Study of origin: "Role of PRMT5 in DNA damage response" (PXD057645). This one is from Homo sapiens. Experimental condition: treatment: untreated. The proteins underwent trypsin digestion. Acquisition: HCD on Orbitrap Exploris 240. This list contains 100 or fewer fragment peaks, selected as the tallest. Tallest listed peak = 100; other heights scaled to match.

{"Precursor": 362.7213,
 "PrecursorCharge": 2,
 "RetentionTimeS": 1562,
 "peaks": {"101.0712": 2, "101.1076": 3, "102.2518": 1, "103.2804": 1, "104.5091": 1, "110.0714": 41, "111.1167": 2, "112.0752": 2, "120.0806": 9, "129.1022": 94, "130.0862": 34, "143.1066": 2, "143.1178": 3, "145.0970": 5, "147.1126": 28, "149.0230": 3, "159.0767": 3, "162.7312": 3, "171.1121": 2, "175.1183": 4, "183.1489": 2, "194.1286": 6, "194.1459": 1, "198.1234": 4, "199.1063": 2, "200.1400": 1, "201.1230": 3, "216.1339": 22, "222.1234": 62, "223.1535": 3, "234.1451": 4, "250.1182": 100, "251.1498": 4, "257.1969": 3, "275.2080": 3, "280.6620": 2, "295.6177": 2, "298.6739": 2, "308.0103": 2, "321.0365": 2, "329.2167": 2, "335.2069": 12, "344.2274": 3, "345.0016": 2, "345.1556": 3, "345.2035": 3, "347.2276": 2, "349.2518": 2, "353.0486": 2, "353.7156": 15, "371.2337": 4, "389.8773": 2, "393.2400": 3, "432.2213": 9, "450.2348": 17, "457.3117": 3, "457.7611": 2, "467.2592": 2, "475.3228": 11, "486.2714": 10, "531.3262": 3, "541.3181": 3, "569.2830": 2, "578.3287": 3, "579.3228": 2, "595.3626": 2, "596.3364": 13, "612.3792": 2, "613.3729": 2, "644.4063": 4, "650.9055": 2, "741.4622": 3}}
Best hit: KSPPPAK (uncertain, 40%)
Marked peaks: a1+ at 101.1076, y1-H2O+ at 129.1022, y1-NH3+ at 130.0862, y1+ at 147.1126, b2-H2O+ at 198.1234, b2-NH3+ at 199.1063, y2-H2O+ at 200.1400, y2-NH3+ at 201.1230, b2+ at 216.1339, b6-H2O++ at 280.6620, y6++ at 298.6739, precursor-H2O++ at 353.7156, b6+ at 578.3287, y6+ at 596.3364